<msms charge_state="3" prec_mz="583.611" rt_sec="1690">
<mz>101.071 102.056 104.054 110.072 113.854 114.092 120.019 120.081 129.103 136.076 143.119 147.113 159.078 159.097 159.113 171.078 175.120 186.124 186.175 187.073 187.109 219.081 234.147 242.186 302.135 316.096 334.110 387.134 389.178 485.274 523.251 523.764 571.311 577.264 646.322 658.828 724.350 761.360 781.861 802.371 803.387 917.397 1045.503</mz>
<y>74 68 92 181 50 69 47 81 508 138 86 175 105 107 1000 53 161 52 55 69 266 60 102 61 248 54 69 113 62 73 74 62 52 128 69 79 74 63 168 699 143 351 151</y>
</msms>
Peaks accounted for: 175.120 -> y1 +R | 577.264 -> y5 | 802.371 -> y7 +PQ | 917.397 -> y8 +D | 1045.503 -> y9 +K | 523.251 -> y9 2+ | 658.828 -> y12 2+ +SAL | 724.350 -> y13 2+ +M | 781.861 -> y14 2+ +D | 187.109 -> b2 +SV | 302.135 -> b3 +D | 159.113 -> a2 | 159.078 -> internal SA | 187.073 -> internal DA | 219.081 -> internal MS | 242.186 -> internal LK | 316.096 -> internal DMS-H2O | 334.110 -> internal DMS | 101.071 -> Imm-Q | 104.054 -> Imm-M
First choice: SVDMSALKDPQTDADR (near certain, 99%)
Modified residues: none; Calculated monoisotopic mass: 1747.8047 Da; Bond coverage: 8 of 15; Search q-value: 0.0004; Measured neutral mass: 1747.811 Da

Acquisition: The sample material stems from Saccharomyces cerevisiae. Enzyme: trypsin. Fragmentation: HCD.